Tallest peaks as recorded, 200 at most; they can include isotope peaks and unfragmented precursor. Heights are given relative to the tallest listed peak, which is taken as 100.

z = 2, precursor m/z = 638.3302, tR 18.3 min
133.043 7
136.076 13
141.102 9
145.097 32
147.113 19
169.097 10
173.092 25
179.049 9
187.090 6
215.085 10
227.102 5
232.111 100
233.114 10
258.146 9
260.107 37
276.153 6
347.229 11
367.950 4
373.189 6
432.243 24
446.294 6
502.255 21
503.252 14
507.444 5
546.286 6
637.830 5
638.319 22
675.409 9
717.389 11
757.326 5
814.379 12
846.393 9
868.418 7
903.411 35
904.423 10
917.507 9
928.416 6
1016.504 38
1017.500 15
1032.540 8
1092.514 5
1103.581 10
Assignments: y1 +K 147.113, y3 +SI 347.229, y4 +V 446.294, y6 +TQ 675.409, y8 +NQ 917.507, y9 +D 1032.540, y10 +A 1103.581, b2 +TA 173.092, a2 145.097
Peptide candidates:
1) TAADNQTQVSIK (99%)
PTMs: none
Elemental formula: C52H90N16O21
Intensity explained: 21%
Cleavages seen: 7 of 11
Termini: one end was not made by the enzyme

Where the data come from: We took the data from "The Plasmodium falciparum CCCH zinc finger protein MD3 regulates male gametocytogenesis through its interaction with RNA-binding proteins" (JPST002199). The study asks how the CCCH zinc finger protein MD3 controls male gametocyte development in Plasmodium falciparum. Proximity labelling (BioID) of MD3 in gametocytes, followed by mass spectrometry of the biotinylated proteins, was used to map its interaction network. Conditions of this sample: organism: Plasmodium falciparum. The protease used was trypsin. Ions fragmented via HCD.